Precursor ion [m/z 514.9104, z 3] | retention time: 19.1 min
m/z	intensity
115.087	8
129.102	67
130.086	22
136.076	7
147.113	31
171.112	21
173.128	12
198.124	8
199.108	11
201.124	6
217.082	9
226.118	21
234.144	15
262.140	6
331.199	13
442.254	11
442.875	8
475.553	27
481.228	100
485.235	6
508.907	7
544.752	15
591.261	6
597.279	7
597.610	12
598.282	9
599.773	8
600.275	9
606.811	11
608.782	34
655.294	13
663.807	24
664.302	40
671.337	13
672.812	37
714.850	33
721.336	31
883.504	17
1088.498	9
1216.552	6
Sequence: TPQQYEREYNSK
Estimated confidence: 99%
Theoretical neutral mass: 1541.7110 Da
Error: -1.1 ppm
Share of listed intensity explained: 72%
Bond coverage: 6 of 11
Source protein: Gamma-aminobutyric acid type B receptor subunit 2 (Gabbr2, Q80T41)
Position in protein: 333-344
Protein's organism: Mus musculus
Neutral mass: 1541.709 Da
Annotated peaks: 129.10: y1-H2O | 130.09: y1-NH3 | 136.08: Imm-Y | 147.11: y1 | 171.11: a2 | 198.12: int. PQ-CO | 199.11: b2 | 226.12: int. PQ | 234.14: y2 | 481.23: y11 3+ | 508.91: precursor-H2O 3+ | 544.75: y8 2+ | 599.77: y9-H2O 2+ | 600.28: b5-H2O | 608.78: y9 2+ | 655.29: b10 2+ | 663.81: y10-H2O 2+ | 664.30: y10-NH3 2+ | 672.81: y10 2+ | 721.34: y11 2+ | 1088.50: y8 | 1216.55: y9

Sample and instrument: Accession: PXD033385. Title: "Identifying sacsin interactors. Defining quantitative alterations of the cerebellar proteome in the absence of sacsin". The study covers Homo sapiens and Mus musculus. Recorded for this sample: strain: C57BL/6; material: cerebellum; genotype: wild type; extract: whole tissue lysate (8 M urea); method: Orbitrap Exploris 480. Peptides were generated by digestion with trypsin. Fragmentation was done with HCD.